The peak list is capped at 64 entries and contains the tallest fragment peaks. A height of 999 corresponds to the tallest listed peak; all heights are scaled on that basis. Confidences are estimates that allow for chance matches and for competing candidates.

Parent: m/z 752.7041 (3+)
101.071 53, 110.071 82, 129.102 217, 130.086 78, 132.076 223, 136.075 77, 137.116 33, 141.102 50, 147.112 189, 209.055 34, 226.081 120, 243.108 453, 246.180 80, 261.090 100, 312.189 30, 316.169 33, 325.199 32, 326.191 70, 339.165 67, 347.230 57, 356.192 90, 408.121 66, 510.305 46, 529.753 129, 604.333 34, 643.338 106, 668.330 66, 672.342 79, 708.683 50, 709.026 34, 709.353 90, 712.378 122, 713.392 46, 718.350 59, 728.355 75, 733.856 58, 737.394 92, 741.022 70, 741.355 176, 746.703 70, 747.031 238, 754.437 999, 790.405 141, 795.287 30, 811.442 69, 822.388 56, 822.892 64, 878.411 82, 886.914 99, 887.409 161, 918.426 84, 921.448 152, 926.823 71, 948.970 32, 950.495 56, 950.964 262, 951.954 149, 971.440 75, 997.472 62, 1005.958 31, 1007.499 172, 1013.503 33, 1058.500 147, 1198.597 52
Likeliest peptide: NQLKEDQDKVHMWEQTVK [99%]
Molecular formula: C97H154N28O32S
Calculated monoisotopic mass: 2255.1005 Da
Matched intensity: 55%
Bond coverage: 13 of 17
From protein: Structural maintenance of chromosomes protein 1A (SMC1A, Q14683)
Location: 826-843
Neutral mass: 2255.090 Da
Order not shown by the fragments: N1-Q2, Q7-D8, K9-V10, E14-Q15
Peak assignments: y1 (147.112) | y2 (246.180) | y3 (347.230) | y5 (604.333) | y6 (790.405) | y7 (921.448) | y8 (1058.500) | y8++ (529.753) | y10++ (643.338) | y13++ (822.388) | y14++ (886.914) | y15++ (950.964) | y16++ (1007.499) | b2 (243.108) | b3 (356.192) | b6 (728.355) | b8 (971.440) | b10 (1198.597) | b11++ (668.330) | b12++ (733.856) | b16++ (1005.958) | y1-H2O (129.102) | y1-NH3 (130.086) | y14-NH3++ (878.411) | b2-NH3 (226.081) | b3-NH3 (339.165) | b16-NH3++ (997.472) | precursor-H2O+++ (746.703) | precursor-NH3+++ (747.031) | immonium Q (101.071) | immonium H (110.071) | y13++ isotope (822.892) | y14++ isotope (887.409)

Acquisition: The sample comes from Homo sapiens. Recorded for this sample: extract: whole proteome; method: triplex SILAC (light/medium/heavy), basic reversed-phase fractionation, Q Exactive; silac mix: light lenalidomide 1 uM, medium lenalidomide 10 uM, heavy DMSO; fraction: 19. Digestion: trypsin. Fragment ions were generated by HCD.